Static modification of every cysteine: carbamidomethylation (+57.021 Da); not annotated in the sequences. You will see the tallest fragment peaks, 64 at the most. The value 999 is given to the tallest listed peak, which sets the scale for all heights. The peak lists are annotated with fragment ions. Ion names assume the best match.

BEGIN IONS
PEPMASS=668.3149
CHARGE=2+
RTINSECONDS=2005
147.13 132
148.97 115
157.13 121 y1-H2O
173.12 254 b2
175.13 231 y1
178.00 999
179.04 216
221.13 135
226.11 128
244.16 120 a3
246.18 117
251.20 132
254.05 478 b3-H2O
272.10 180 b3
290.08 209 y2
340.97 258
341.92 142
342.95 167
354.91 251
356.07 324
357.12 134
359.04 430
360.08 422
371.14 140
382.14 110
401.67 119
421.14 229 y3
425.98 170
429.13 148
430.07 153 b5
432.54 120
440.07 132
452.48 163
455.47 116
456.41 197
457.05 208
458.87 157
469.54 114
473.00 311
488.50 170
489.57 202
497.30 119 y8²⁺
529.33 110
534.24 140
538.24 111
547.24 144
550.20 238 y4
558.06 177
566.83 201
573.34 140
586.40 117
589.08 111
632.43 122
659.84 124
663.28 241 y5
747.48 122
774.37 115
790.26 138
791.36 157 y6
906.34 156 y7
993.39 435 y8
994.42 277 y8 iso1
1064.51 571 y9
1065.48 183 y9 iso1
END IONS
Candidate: ATVASDQIEMN(deam)R
ID confidence: very high, 99%
Runners-up: -
Modifications: deamidation on N11; Theoretical neutral mass: 1334.6136 Da; Precursor mass error: +1.2 ppm; Explained intensity: 34%; Bonds covered: 10 of 11; Organism: Homo sapiens; Residues the ladder does not order: A1-T2

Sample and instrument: Species: Homo sapiens. Experimental condition: strain: iPSC-derived neural progenitor line GM8330-8; material: nuclear fraction; treatment: CHD8 immunoprecipitation (antibody NB100-60417, N-terminal); extract: co-immunoprecipitate, in-gel trypsin digest. The enzyme used for digestion was trypsin. Instrument = Orbitrap Fusion; fragmentation = HCD. Expect fragment mass errors of up to 0.5 m/z.